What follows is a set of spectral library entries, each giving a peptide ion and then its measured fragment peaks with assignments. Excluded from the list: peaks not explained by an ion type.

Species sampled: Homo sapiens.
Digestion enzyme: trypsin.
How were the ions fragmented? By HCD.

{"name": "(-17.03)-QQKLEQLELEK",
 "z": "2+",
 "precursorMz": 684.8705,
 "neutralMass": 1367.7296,
 "mass": [101.071,102.055,129.102,130.086,147.113,212.103,240.098,258.145,276.155,351.168,353.183,368.193,371.193,389.240,453.283,463.267,464.250,481.277,484.278,500.236,518.282,610.320,631.367,721.355,738.378,759.426,851.464,870.456,888.470,1001.553],
 "abundance": [5.16,9.01,100.00,19.12,22.86,2.14,6.45,12.89,9.47,3.79,3.83,3.07,5.62,6.88,3.69,5.15,2.66,9.17,2.41,2.13,4.65,4.07,2.89,2.12,2.30,2.46,2.22,2.48,8.24,3.50],
 "label": ["imm. Q","imm. E","y1-H2O","y1-NH3","y1","a2","b2","y2-H2O","y2","b3-NH3","internal LEQ-H2O","b3","internal LEQ","y3","a4","b4-H2O","b4-NH3","b4","internal LEQL","internal EQLE","y4","b5","y5","b6-NH3","b6","y6","b7","y7-H2O","y7","y8"]}
Conf.: very strong

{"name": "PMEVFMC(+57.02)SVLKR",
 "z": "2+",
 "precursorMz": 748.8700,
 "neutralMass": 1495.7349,
 "mass": [175.119,201.105,229.100,340.131,358.142,439.198,457.214,602.389,762.421,893.472,1040.526,1139.607,1268.644],
 "abundance": [46.34,84.95,54.35,100.00,75.56,20.75,18.99,14.15,22.27,19.28,70.01,19.81,20.99],
 "label": ["y1","a2","b2","b3-H2O","b3","b4-H2O","b4","y5","y6","y7","y8","y9","y10"]}
Conf.: strong

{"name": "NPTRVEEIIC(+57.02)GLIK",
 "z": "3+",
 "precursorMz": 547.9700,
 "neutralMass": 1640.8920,
 "mass": [102.055,129.102,130.086,133.043,147.112,195.076,212.103,218.059,260.196,295.669,331.142,352.211,430.301,444.226,590.331,680.330,697.359,703.415,712.365,715.904,716.404,764.428,764.932,798.409,809.376,816.499,826.397,922.461,939.479,945.539],
 "abundance": [21.28,16.09,22.39,10.49,35.74,10.52,5.36,13.70,26.56,5.68,61.08,8.22,24.71,24.41,100.00,8.84,6.17,78.81,21.52,19.45,20.76,11.79,14.33,5.51,28.93,17.09,33.01,9.36,11.35,6.96],
 "label": ["imm. E","y1-H2O","y1-NH3","imm. C(cam)","y1","b2-NH3","b2","internal C(+57.02)G","y2","y5(2+)","internal IC(+57.02)G","y6(2+)","y4","internal IIC(+57.02)G","y5","b6-NH3","b6","y6","internal PTRVEE","y12(2+)","y12(2+)+i","y13(2+)","y13(2+)+i","a7","b7-NH3","y7","b7","b8-NH3","b8","y8"]}
Conf.: very strong

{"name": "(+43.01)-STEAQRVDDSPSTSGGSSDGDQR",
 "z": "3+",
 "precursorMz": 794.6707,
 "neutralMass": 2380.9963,
 "mass": [175.119,213.087,231.097,285.168,286.151,303.178,475.227,590.254,677.287,716.323,764.318,815.387,821.336,878.368,930.419,965.391,1045.440,1114.473,1117.461,1132.475],
 "abundance": [6.63,12.21,3.01,3.96,4.30,100.00,28.93,7.45,20.01,16.02,17.43,5.55,20.95,34.69,13.37,21.15,50.15,21.33,5.21,50.49],
 "label": ["y1","internal TE-H2O","internal TE","y2-H2O","y2-NH3","y2","y4","y5","y6","b6","y7","b7","y8","y9","b8","y10","b9","b10-H2O","y22-H2O(2+)","b10"]}
Conf.: very strong